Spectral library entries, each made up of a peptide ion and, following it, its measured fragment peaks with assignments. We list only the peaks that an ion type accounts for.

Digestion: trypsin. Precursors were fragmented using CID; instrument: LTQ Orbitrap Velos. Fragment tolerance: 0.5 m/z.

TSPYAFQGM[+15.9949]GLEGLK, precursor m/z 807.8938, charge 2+
446.28	1	y4
502.24	2	b5-H2O
520.31	2	b5
616.46	2	y6
649.39	2	b6-H2O
667.34	2	b6
714.11	100	y13²⁺
757.60	3	y14²⁺
795.41	3	b7
796.49	2	b7 M+1
799.10	4	parent-H2O²⁺
820.51	8	y8
821.49	3	y8 M+1
948.54	6	y9
949.52	2	y9 M+1
999.47	1	b9
1095.61	10	y10
1096.62	5	y10 M+1
1166.65	5	y11
1167.65	4	y11 M+1
1169.62	1	b11
1298.63	1	b12
1468.81	3	b14
1469.77	2	b14 M+1
Confidence: confident

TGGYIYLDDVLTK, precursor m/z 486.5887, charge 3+
248.09	6	y2
327.94	17	b6²⁺
361.21	10	y3
379.22	6	b4
384.69	41	b7²⁺
402.26	44	y7²⁺
460.33	3	y4
464.16	9	a5
492.21	31	b5
493.27	4	b5 M+1
575.33	18	y5
576.33	3	y5 M+1
605.82	14	b11²⁺
637.25	14	b6-H2O
638.38	3	b6-H2O M+1
655.28	77	b6
690.36	100	y6
691.33	15	y6 M+1
768.45	5	b7
803.45	43	y7
804.41	7	y7 M+1
1097.58	4	b10
1098.53	2	b10 M+1
Confidence: confident